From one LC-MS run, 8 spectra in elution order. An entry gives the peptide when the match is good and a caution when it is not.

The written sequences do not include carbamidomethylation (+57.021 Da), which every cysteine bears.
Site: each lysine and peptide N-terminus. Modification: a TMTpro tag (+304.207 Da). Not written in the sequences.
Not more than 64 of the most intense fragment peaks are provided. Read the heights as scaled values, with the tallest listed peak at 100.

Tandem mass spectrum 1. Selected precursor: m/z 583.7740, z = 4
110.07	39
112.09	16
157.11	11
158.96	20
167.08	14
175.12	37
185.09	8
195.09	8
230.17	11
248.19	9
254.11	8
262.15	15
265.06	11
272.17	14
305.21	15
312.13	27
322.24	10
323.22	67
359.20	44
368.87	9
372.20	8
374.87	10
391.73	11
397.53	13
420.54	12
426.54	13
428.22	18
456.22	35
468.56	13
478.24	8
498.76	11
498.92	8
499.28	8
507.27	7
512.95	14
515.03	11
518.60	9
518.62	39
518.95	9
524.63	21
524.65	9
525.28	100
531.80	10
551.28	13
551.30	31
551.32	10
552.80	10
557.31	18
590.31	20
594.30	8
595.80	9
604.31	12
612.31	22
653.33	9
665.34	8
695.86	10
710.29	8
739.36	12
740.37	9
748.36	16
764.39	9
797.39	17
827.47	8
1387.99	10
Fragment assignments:
mz,ion
175.12,y1 +R
262.15,y2 +S
359.20,y3 +P
312.13,y5++ +PS[Phospho]
710.29,y6 +S
827.47,b5
498.92,b13+++
157.11,y1-H2O
428.22,y4-H3PO4
525.28,y5-H3PO4
612.31,y6-H3PO4
740.37,y7-H3PO4
797.39,y8-H3PO4
739.36,b13-NH3++
110.07,immonium H
112.09,immonium R-NH3
305.21,whole tag
Sequence: QSLGHGQHGSGSGQSPS[Phospho]PSR (high, 90%)

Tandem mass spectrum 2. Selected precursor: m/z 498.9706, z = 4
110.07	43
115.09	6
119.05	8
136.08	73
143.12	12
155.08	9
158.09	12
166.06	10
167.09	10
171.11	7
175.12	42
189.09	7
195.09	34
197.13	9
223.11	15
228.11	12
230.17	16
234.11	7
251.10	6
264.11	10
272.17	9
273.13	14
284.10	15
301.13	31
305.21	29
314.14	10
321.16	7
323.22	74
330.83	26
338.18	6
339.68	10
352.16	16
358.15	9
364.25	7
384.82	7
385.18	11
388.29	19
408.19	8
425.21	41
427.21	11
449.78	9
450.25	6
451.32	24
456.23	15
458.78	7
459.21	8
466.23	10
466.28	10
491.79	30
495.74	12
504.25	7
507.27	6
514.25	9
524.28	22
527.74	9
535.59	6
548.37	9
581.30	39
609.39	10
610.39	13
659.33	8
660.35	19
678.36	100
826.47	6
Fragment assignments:
mz,ion
175.12,y1 +R
338.18,y2 +Y
425.21,y3 +S
524.28,y4 +V
581.30,y5 +G
678.36,y6 +P
339.68,y6++
158.09,y1-NH3
321.16,y2-NH3
408.19,y3-NH3
660.35,y6-H2O
504.25,int. PGVSY
110.07,immonium H
136.08,immonium Y
305.21,whole tag
Sequence: Y[Phospho]HGHSM[Oxidation]SDPGVSYR (low, 40%) or YHGHS[Phospho]M[Oxidation]SDPGVSYR (very low, 25%) or YHGHSM[Oxidation]S[Phospho]DPGVSYR (very low, 25%)
The site of the modification is ambiguous.

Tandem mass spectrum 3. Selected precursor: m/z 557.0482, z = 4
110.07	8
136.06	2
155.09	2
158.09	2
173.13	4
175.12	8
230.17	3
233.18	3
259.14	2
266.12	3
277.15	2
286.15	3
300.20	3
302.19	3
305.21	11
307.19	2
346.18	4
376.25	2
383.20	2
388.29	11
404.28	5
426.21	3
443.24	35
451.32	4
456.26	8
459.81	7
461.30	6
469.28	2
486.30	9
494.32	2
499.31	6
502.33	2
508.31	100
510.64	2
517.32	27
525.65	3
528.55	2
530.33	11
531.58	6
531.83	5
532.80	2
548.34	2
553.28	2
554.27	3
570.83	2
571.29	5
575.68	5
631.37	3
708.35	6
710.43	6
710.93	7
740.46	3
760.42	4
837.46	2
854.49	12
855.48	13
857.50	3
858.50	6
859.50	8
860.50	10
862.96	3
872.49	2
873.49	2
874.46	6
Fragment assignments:
mz,ion
175.12,y1 +R
346.18,y4 +GGG
443.24,y5 +P
571.29,y6 +Q
286.15,y6++
708.35,y7 +H
570.83,y8++ +K
404.28,b1 +V
461.30,b2 +G
548.34,b3 +S
158.09,y1-NH3
426.21,y5-NH3
554.27,y6-NH3
530.33,b3-H2O
631.37,b4-H3PO4
760.42,b5-H3PO4
874.46,b6-H3PO4
710.43,b8-H3PO4++
110.07,immonium H
305.21,whole tag
710.93,b8-H3PO4++ iso1
Sequence: VGST[Phospho]ENIKHQPGGGR (moderate, 65%) or VGS[Phospho]TENIKHQPGGGR (very low, 35%)
The site of the modification is ambiguous.

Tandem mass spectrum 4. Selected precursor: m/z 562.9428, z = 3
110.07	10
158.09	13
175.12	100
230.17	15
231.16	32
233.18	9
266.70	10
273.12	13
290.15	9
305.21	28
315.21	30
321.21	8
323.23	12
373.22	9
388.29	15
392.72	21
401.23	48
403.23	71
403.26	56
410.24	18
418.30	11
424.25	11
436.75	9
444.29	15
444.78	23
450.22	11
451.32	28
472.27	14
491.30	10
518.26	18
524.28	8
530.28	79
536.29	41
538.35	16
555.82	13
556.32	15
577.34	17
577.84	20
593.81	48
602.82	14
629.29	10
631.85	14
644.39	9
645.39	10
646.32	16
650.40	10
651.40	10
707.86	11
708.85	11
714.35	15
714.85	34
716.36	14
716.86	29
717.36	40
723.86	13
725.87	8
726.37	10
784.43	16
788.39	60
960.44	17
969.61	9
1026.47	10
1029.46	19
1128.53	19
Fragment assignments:
mz,ion
175.12,y1 +R
290.15,y2 +D
403.23,y3 +L
518.26,y4 +D
646.32,y5 +Q
717.36,y6 +A
788.39,y7 +A
960.44,y9 +GD
231.16,b1++ +R
450.22,b5++
158.09,y1-NH3
273.12,y2-NH3
629.29,y5-NH3
1029.46,y10-H3PO4
1128.53,y11-H3PO4
315.21,b3-H3PO4++
401.23,b5-H3PO4++
436.75,b6-H3PO4++
472.27,b7-H3PO4++
593.81,b9-H3PO4++
707.86,b11-H3PO4++
530.28,p-H3PO4+++
305.21,whole tag
Sequence: RVS[Phospho]GDAAQDLDR (very high, 99%)

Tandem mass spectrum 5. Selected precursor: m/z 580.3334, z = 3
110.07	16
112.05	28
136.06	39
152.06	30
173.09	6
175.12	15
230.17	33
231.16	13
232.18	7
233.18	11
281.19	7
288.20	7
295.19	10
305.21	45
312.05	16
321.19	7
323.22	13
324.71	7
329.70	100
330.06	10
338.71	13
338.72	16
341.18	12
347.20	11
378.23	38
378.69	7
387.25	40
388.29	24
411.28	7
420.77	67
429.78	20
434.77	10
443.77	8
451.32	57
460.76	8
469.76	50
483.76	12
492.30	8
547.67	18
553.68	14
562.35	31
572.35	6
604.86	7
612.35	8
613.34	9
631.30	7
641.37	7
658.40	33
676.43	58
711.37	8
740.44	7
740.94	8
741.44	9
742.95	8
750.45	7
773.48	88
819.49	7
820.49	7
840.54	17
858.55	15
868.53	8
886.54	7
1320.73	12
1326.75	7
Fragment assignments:
mz,ion
451.32,y1 +K
676.43,y3 +PQ
338.72,y3++
773.48,y4 +P
387.25,y4++
231.16,b1++ +R
295.19,b2++ +Q
378.69,b3++ +S[Phospho]
483.76,b5++ +PL
562.35,y2-NH3
572.35,b2-NH3
658.40,b3-H3PO4
329.70,b3-H3PO4++
378.23,b4-H3PO4++
868.53,b5-H3PO4
434.77,b5-H3PO4++
547.67,p-H3PO4+++
305.21,whole tag
Sequence: RQS[Phospho]PLPPQK (very high, 99%)

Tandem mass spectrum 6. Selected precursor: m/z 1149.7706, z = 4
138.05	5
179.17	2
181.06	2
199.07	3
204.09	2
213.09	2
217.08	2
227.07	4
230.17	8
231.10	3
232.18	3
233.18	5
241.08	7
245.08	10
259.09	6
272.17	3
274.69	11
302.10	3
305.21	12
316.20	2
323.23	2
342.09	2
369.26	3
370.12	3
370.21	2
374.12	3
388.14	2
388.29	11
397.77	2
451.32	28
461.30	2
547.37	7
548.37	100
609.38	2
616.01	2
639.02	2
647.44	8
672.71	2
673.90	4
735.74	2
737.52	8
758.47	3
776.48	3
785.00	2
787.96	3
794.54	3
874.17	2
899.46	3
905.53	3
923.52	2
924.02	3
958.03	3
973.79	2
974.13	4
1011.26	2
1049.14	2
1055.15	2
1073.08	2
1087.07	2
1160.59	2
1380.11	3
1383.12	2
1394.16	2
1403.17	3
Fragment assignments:
mz,ion
451.32,y1 +K
548.37,y2 +P
274.69,y2++
647.44,y3 +V
776.48,y4 +E
905.53,y5 +E
737.52,b1 +K
369.26,b1++
794.54,b2 +G
397.77,b2++
609.38,b6++
673.90,b7++ +E
787.96,b9++ +LD
923.52,b11++ +RD
616.01,b11+++
1394.16,b18++
758.47,y4-H2O
958.03,b12-H3PO4++
1087.07,b14-H3PO4++
217.08,int. ED-CO
227.07,int. ED-H2O
231.10,int. EE-CO
241.08,int. EE-H2O
245.08,int. ED
259.09,int. EE
302.10,int. EDG
370.12,int. EEE-H2O
374.12,int. EED
388.14,int. EEE
305.21,whole tag
924.02,b11++ iso1
Sequence: KGPPTQELDRDS[Phospho]EEEEEEDDEDGEDEEEVPK (high, 90%)

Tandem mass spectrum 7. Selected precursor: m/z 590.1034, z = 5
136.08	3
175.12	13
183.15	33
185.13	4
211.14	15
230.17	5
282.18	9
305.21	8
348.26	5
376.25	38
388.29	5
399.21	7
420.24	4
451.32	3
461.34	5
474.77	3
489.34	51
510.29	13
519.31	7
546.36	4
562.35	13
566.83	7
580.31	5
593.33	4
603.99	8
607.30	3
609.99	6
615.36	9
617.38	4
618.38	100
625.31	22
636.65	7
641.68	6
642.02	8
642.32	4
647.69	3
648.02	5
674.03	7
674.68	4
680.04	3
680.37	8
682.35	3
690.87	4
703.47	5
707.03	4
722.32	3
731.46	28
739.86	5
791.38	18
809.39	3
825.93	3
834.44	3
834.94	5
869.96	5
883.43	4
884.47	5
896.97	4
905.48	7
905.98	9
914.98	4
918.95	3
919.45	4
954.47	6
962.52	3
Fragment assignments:
mz,ion
175.12,y1 +R
399.21,y3 +SH
625.31,y5 +PE
376.25,b1 +A
489.34,b2 +L
618.38,b3 +E
731.46,b4 +L
607.30,y5-H2O
791.38,y7-H3PO4
739.86,y12-H3PO4++
883.43,y15-H3PO4++
918.95,y16-H3PO4++
954.47,y17-H3PO4++
348.26,a1
461.34,a2
703.47,a4
183.15,int. LP-CO
185.13,int. LA
211.14,int. LP
282.18,int. PLA
305.21,whole tag
919.45,y16-H3PO4++ iso1
Sequence: ALELPLAASSIPRPRT[Phospho]PS[Phospho]PESHR (high, 85%) or something unlisted (very low, 15%)

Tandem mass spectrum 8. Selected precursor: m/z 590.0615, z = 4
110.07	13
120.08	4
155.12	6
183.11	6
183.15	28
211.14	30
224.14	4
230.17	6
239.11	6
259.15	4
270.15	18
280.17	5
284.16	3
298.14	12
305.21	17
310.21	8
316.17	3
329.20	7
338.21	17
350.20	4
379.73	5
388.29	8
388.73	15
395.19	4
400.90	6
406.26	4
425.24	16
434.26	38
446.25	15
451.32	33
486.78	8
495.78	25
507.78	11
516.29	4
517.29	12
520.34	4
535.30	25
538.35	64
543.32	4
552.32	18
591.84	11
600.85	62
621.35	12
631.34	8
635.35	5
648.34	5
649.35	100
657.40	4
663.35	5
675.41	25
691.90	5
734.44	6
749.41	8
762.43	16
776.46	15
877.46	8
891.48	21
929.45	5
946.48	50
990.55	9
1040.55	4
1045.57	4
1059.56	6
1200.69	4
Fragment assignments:
mz,ion
451.32,y1 +K
538.35,y2 +S
675.41,y3 +H
338.21,y3++
776.46,y4 +T
388.73,y4++
891.48,y5 +D
446.25,y5++
990.55,y6 +V
495.78,y6++
552.32,y7++ +L
1200.69,y8 +P
600.85,y8++
400.90,y8+++
657.40,y9++ +L
434.26,b1 +E
535.30,b2 +T
649.35,b3 +N
762.43,b4 +L
877.46,b5 +D
520.34,y2-H2O
329.20,y3-H2O++
379.73,y4-H2O++
486.78,y6-H2O++
543.32,y7-H2O++
591.84,y8-H2O++
691.90,y10-H3PO4++
749.41,y11-H3PO4++
517.29,b2-H2O
631.34,b3-H2O
946.48,b6-H3PO4
1059.56,b7-H3PO4
406.26,a1
621.35,a3
734.44,a4
183.15,int. LP-CO
211.14,int. LP
239.11,int. TH
310.21,int. PLV
425.24,int. PLVD
663.35,int. PLVDTH
110.07,immonium H
305.21,whole tag
Sequence: ETNLDS[Phospho]LPLVDTHSK (very high, 99%)

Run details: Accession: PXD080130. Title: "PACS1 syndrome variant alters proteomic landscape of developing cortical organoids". Origin (species): Homo sapiens. Organoids were sonicated and digested with trypsin on S-Traps, then labelled in five TMTpro 16-plexes with a pooled reference channel. Peptides were split for high-pH reverse-phase fractionation (8 fractions) and Fe-NTA phosphopeptide enrichment (5 fractions), then analysed on an Orbitrap Fusion Lumos. Conditions of this sample: material: cortical organoids. The peptides result from digestion with trypsin. Spectra from Orbitrap Fusion Lumos, fragmentation method HCD.